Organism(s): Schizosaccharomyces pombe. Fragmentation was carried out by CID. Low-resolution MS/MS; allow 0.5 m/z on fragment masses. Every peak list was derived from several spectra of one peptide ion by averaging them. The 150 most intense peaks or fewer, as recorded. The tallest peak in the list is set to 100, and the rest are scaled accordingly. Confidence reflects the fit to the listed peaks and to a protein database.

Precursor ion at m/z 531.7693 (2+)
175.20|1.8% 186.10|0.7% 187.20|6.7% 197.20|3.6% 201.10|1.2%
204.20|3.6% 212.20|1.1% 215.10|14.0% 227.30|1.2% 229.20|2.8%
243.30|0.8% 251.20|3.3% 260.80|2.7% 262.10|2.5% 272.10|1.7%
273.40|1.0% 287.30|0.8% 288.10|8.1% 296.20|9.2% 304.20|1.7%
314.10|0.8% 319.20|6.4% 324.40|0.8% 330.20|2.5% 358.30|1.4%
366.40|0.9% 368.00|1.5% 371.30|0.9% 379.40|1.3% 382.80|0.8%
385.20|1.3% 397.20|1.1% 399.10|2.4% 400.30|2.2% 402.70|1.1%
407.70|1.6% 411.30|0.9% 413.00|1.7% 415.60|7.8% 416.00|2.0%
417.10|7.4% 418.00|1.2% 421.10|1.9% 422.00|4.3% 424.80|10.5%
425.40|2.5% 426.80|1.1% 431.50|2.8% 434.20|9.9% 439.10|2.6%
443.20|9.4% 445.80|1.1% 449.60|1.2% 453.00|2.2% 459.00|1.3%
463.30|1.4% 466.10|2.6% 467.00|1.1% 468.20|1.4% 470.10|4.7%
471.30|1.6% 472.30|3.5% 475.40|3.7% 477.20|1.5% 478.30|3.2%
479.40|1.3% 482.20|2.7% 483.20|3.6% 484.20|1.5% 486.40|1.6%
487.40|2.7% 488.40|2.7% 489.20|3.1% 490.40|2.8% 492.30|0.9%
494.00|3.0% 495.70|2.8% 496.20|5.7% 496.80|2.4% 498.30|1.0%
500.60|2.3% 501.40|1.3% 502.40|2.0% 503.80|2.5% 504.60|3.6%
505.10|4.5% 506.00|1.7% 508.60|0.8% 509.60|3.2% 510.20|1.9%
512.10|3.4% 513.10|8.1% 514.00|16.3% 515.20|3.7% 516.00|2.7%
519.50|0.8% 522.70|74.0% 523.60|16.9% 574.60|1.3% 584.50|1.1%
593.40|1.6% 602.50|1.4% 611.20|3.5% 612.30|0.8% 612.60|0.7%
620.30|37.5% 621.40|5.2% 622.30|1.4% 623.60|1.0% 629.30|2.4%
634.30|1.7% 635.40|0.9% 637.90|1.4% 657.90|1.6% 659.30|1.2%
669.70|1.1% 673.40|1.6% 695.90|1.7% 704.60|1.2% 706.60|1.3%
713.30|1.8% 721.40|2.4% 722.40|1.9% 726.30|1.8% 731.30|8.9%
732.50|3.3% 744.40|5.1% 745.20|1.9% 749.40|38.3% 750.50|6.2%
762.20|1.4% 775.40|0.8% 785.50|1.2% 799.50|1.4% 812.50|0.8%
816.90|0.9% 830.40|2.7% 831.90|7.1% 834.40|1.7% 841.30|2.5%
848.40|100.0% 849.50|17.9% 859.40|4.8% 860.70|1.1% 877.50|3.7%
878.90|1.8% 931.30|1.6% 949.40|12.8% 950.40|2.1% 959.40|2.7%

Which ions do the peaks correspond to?
204.20	y2
319.20	y3
434.20	y4
620.30	y6
749.40	y7
848.40	y8
424.80	y8 2+
949.40	y9
215.10	b2
443.20	b4
629.30	b6
744.40	b7
859.40	b8
731.30	y7-H2O
830.40	y8-H2O
197.20	b2-H2O
296.20	b3-H2O
522.70	precursor-H2O 2+
621.40	y6 isotope
750.50	y7 isotope
849.50	y8 isotope
950.40	y9 isotope

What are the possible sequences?
ITVESVDDGK
Certainty: 99%

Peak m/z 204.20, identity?
Assignment for m/z 204.20: y2, i.e. the last 2 residues (GK), charge 1+.

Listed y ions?
y2, y3, y4, y6, y7, y8 and y9.

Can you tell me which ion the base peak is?
m/z 848.40 = y8; the last 8 residues (VESVDDGK), charge 1+.

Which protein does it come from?
Protein sly1 (sly1, O74534), residues 284 to 293.